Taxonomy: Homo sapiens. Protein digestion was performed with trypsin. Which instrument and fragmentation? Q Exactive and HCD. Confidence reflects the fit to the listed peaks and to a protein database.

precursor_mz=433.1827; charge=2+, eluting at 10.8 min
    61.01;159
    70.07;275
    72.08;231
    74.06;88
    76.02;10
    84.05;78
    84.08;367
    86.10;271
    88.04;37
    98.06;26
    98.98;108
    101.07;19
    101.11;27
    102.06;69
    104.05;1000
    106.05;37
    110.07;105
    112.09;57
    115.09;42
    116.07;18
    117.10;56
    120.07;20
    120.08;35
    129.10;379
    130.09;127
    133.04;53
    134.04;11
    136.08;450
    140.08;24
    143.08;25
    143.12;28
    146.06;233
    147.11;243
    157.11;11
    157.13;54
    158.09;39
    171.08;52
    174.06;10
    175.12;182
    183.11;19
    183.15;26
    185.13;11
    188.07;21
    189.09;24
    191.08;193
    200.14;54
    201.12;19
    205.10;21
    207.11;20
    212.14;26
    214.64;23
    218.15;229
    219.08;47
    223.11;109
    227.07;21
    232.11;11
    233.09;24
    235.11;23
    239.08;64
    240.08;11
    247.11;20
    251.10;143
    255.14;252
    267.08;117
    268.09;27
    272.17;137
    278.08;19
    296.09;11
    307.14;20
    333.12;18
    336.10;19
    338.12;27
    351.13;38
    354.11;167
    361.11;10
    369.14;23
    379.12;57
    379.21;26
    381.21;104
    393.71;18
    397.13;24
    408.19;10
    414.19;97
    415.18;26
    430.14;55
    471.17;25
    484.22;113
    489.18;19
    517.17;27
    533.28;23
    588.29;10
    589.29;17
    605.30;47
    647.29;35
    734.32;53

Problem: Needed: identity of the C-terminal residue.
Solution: The residue is lysine (K).

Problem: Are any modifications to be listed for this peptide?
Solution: The answer is no.

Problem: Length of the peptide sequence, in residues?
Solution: 7 amino acid residues.

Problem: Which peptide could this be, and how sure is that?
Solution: MSYCYAK
Assignment confidence: 99%

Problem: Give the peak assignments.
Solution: 104.05 is M immonium | 136.08 is Y immonium | 129.10 is y1-H2O+ | 84.08 is K-NH3 immonium | 147.11 is y1+ | 218.15 is y2+ | 191.08 is a2+ | 354.11 is internal-SYC | 130.09 is y1-NH3+ | 484.22 is y4+ | 381.21 is y3+ | 430.14 is internal-YCY | 200.14 is y2-H2O+ | 734.32 is y6+ | 219.08 is b2+ | 647.29 is y5+ | 101.11 is K immonium | 517.17 is internal-SYCY | 338.12 is internal-CYA | 201.12 is y2-NH3+ | 336.10 is internal-SYC-H2O

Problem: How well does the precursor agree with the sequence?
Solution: Taking 433.1828 as the calculated m/z, the error equals -0.2 ppm.